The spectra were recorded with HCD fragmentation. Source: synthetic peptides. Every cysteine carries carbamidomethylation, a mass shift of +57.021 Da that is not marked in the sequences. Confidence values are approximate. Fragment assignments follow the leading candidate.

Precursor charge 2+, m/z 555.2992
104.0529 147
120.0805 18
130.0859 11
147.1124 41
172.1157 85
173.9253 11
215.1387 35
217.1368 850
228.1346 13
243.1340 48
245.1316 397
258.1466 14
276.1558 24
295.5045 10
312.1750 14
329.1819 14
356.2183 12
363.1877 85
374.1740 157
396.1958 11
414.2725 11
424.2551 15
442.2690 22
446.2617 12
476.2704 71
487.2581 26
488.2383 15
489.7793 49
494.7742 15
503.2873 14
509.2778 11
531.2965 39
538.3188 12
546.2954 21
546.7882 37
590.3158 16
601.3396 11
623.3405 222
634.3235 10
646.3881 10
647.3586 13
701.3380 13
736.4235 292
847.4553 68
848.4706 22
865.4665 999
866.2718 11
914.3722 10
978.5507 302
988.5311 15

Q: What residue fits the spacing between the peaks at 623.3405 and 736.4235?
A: Measured gap 113.0830 versus residue mass 113.0841: a match to leucine or isoleucine (L/I).

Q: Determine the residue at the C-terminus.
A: Lysine [K].

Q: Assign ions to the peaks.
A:
104.0529	immonium M
120.0805	immonium F
130.0859	y1-NH3
147.1124	y1
215.1387	internal LE-CO
217.1368	a2
243.1340	internal LE
245.1316	b2
258.1466	y2-H2O
276.1558	y2
312.1750	y5(2+)
356.2183	internal LEI
363.1877	y3
374.1740	b3
476.2704	y4
487.2581	b4
489.7793	y8(2+)
503.2873	internal LEIF
546.2954	parent-H2O(2+)
546.7882	parent-NH3(2+)
623.3405	y5
634.3235	b5
736.4235	y6
847.4553	y7-H2O
865.4665	y7
978.5507	y8

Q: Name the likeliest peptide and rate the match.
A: {"MLEIFLSEK": "99%"}

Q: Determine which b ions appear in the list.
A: b2, b3, b4 and b5.

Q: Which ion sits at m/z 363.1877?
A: The peak at m/z 363.1877 comes from y3, that is, the last 3 residues (SEK), charge 1+.

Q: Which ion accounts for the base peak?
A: What appears at m/z 865.4665 is y7, namely the last 7 residues (EIFLSEK), charge 1+.